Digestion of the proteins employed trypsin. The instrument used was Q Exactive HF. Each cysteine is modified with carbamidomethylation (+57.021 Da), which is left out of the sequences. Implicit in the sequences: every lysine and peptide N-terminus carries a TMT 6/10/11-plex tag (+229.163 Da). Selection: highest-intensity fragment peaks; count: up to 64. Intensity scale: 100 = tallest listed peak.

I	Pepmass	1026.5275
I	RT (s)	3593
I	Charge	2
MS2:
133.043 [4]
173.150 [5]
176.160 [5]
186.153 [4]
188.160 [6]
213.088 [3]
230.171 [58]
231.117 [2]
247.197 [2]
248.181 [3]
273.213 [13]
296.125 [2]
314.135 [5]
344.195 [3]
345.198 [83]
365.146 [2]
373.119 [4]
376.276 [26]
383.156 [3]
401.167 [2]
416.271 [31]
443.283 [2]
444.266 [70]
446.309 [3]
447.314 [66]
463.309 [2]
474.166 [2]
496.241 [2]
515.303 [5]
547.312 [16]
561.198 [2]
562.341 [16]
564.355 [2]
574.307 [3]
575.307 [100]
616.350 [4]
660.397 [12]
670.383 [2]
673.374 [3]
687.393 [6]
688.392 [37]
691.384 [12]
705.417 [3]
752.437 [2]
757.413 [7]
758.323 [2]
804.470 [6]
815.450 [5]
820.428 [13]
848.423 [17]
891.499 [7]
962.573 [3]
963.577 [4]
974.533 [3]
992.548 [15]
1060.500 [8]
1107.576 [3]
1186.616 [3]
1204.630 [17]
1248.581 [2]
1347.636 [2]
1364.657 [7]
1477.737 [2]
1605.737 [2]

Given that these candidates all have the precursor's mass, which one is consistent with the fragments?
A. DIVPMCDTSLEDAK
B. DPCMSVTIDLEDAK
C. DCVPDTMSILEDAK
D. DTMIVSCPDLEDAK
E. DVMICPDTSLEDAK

Choose E, DVMICPDTSLEDAK.

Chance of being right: 0.99
Identified fragments:
376.276 → y1
447.314 → y2
562.341 → y3
691.384 → y4
804.470 → y5
891.499 → y6
992.548 → y7
1107.576 → y8
1204.630 → y9
1364.657 → y10
1477.737 → y11
345.198 → b1
444.266 → b2
575.307 → b3
688.392 → b4
848.423 → b5
1060.500 → b7
1248.581 → b9
1605.737 → b12
673.374 → y4-18
974.533 → y7-18
1186.616 → y9-18
1347.636 → y10-17
670.383 → b4-18
416.271 → a2
547.312 → a3
660.397 → a4
820.428 → a5
213.088 → int PD
231.117 → int VM
296.125 → int PDT-18
314.135 → int PDT
373.119 → int CPD
401.167 → int PDTS
474.166 → int CPDT
133.043 → immonium C(cam)
230.171 → cleaved tag
Probably co-isolated: DVATAQWSPLSTTSK, 2+, precursor 1025.57. Ions: y2 463.309, b3 515.303, y3 564.355, b4 616.350, b5 687.393, y5 752.437, b6 815.450, y7 962.573